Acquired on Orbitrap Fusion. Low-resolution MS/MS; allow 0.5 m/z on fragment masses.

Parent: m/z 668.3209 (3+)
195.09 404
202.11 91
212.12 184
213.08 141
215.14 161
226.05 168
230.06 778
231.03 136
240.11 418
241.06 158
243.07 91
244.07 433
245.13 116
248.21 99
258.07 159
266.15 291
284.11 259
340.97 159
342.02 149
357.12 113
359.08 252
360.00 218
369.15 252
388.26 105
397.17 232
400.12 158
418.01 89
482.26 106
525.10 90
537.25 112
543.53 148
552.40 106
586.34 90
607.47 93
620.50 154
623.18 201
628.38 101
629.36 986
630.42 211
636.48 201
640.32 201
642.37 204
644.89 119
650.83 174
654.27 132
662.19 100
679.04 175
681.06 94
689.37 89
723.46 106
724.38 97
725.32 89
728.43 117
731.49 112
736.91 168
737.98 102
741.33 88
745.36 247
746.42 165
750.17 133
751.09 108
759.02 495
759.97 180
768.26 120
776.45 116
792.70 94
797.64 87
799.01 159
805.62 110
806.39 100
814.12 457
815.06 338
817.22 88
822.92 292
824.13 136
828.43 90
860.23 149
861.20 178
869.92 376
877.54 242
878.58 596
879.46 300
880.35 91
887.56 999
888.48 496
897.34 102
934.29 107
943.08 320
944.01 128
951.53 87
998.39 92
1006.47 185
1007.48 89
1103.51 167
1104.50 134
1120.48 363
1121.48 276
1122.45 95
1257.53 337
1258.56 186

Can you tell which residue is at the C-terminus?
Lysine (K)

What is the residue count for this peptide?
16 residues in total.

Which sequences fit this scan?
1. TQEQC(+57.02)VHNETK(+8.01)NELEK(+8.01)	very strong, 99%

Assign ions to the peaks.
y2 = 284.11, y3 = 397.17, y5 = 640.32, y6 = 776.45, y7 = 877.54, y8 = 1006.47, y9 = 1120.48, y10 = 1257.53, y10^2+ = 629.36, y11^2+ = 679.04, y12^2+ = 759.02, y13^2+ = 822.92, y14^2+ = 887.56, y15^2+ = 951.53, b2 = 230.06, b3 = 359.08, b4^2+ = 244.07, b14^2+ = 860.23, y8 iso1 = 1007.48, y9 iso1 = 1121.48, y10 iso1 = 1258.56

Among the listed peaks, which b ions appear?
b2, b3, b4 and b14.

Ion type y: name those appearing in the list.
y2, y3, y5, y6, y7, y8, y9, y10, y11, y12, y13, y14 and y15.

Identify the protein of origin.
Dynamin-like GTPase OPA1, mitochondrial (OPA1, O60313), residues 782 to 797.

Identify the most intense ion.
It is y14^2+ at m/z 887.56: the last 14 residues (EQCVHNETKNELEK), charge 2+.